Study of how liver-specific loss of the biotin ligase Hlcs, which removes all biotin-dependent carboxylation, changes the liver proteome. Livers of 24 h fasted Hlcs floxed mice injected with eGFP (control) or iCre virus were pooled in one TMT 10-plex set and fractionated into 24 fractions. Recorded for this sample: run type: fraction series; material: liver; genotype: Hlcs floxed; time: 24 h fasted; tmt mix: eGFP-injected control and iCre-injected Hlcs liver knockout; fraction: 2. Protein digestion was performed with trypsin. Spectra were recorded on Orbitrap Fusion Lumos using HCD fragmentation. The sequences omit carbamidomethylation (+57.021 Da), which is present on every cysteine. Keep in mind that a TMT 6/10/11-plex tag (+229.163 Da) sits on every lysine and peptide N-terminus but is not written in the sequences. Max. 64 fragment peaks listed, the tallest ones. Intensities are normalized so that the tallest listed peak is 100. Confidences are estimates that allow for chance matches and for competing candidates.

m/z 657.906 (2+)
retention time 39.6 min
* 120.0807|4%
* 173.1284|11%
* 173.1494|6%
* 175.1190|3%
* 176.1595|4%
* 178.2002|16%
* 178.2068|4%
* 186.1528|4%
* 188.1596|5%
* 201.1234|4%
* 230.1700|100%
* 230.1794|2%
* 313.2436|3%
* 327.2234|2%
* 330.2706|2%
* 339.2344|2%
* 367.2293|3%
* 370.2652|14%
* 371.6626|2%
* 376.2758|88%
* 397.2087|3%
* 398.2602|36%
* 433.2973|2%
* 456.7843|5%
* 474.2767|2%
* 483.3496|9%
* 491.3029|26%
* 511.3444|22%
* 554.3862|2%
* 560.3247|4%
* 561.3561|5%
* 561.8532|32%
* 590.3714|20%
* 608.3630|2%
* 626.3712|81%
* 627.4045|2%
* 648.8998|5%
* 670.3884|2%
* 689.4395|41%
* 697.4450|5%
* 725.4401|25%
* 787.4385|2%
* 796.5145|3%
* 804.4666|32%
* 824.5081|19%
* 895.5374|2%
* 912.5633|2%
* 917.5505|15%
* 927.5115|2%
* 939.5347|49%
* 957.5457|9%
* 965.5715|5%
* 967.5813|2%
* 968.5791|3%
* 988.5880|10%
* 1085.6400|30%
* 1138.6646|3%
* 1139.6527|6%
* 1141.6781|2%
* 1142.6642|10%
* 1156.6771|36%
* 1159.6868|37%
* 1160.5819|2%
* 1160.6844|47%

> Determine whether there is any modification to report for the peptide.
None to report.

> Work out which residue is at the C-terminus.
Lysine, symbol K.

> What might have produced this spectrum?
PAIDVVDK
Conf.: high, 99%

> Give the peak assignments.
y1: 376.28
y2: 491.30
y3: 590.37
y4: 689.44
y5: 804.47
y6: 917.55
y7: 988.59
b1: 327.22
b2: 398.26
b3: 511.34
b4: 626.37
b5: 725.44
b6: 824.51
b7: 939.53
y2-NH3: 474.28
y5-NH3: 787.44
b4-H2O: 608.36
a2: 370.27
a3: 483.35
a5: 697.45
a6: 796.51
parent-H2O²⁺: 648.90
cleaved tag: 230.17

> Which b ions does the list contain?
b1, b2, b3, b4, b5, b6 and b7.

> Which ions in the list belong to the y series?
y1, y2, y3, y4, y5, y6 and y7.

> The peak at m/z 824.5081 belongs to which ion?
What appears at m/z 824.5081 is b6, namely the first 6 residues (PAIDVV), charge 1+.

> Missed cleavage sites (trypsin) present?
Missed cleavages: none.